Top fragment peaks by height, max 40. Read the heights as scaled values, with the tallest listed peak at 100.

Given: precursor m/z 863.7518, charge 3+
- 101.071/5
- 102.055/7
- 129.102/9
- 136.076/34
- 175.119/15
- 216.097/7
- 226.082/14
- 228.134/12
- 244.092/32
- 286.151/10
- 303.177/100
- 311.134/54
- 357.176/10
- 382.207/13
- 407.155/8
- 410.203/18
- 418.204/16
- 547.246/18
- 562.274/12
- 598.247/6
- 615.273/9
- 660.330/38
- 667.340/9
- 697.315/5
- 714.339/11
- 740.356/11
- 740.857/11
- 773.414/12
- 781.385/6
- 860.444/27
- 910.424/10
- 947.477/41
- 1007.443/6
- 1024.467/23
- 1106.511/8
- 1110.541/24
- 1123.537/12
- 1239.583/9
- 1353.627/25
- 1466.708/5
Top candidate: [Gln->pyro-Glu]-QAQVKENENVINEYSSILEDQR
Estimated probability: 0.99
Chemical formula: C109H173N31O42
Monoisotopic mass: 2588.2354 Da
Precursor error: -0.7 ppm
Explained intensity: 94%
Bond coverage: 18 of 21
Species: Mus musculus
Observed mass: 2588.234 Da
Order not shown by the fragments: Q1-Q3, K5-E6
Assignments:
- 101.071/5 Imm-Q
- 102.055/7 Imm-E
- 129.102/9 none
- 136.076/34 Imm-Y
- 175.119/15 y1
- 216.097/7 int EN-CO
- 226.082/14 int EN-H2O
- 228.134/12 int QV
- 244.092/32 int EN
- 286.151/10 y2-NH3
- 303.177/100 y2
- 311.134/54 b3
- 357.176/10 int INE
- 382.207/13 a4
- 407.155/8 int NEY
- 410.203/18 b4
- 418.204/16 y3
- 547.246/18 y4
- 562.274/12 b10^2+
- 598.247/6 none
- 615.273/9 none
- 660.330/38 y5
- 667.340/9 b6
- 697.315/5 none
- 714.339/11 none
- 740.356/11 b13^2+
- 740.857/11 b13^2+ isotope
- 773.414/12 y6
- 781.385/6 b7
- 860.444/27 y7
- 910.424/10 b8
- 947.477/41 y8
- 1007.443/6 b9-NH3
- 1024.467/23 b9
- 1106.511/8 b10-NH3
- 1110.541/24 y9
- 1123.537/12 b10
- 1239.583/9 y10
- 1353.627/25 y11
- 1466.708/5 y12

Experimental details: In terms of species, the sample is from Mus musculus. Sample conditions: strain: CD1; material: plasma; extract: heparin-bound fraction; health: normal pancreas. Enzyme used for proteolysis: trypsin. The mass spectrometer was Q Exactive.